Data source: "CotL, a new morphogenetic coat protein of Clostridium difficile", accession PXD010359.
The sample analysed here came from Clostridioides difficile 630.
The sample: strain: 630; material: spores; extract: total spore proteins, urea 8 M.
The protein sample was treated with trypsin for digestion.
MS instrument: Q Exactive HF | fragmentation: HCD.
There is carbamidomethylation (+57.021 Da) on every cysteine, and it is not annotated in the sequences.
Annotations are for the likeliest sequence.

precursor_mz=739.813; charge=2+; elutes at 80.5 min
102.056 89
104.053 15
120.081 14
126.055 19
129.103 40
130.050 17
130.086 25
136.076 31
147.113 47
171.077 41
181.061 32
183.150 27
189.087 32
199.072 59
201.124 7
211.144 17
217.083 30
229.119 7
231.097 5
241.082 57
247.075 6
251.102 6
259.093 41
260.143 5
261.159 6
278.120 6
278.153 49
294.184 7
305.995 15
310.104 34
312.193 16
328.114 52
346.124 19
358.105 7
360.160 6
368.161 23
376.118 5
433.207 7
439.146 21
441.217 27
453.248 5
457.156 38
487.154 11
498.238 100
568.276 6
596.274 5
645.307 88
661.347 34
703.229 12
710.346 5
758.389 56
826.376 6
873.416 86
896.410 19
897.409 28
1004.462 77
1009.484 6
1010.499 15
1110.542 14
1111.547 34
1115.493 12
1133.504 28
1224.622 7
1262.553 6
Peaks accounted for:
- 147.113: y1
- 278.153: y2
- 441.217: y3
- 498.238: y4
- 645.307: y5
- 758.389: y6
- 873.416: y7
- 1004.462: y8
- 1133.504: y9
- 1262.553: y10
- 217.083: b2
- 346.124: b3
- 129.103: y1-H2O
- 130.086: y1-NH3
- 260.143: y2-H2O
- 1115.493: y9-H2O
- 199.072: b2-H2O
- 328.114: b3-H2O
- 457.156: b4-H2O
- 703.229: b6-H2O
- 102.056: a1
- 189.087: a2
- 201.124: internal DL-CO
- 229.119: internal DL
- 231.097: internal EE-CO
- 241.082: internal EE-H2O
- 247.075: internal MD
- 259.093: internal EE
- 261.159: internal LF
- 358.105: internal EMD-H2O
- 360.160: internal MDL
- 368.161: internal FGY
- 376.118: internal EMD
- 433.207: internal DLFG
- 104.053: M immonium
- 120.081: F immonium
- 136.076: Y immonium
Match: ESEEMDLFGYMK
Match probability: 99%
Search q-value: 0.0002; Protein: CRISPR-associated autoregulator DevR family protein protein (CD630_29800, Q184H1); Organism: Clostridioides difficile; Measured neutral mass: 1477.611 Da; Order taken from the database: E1-S2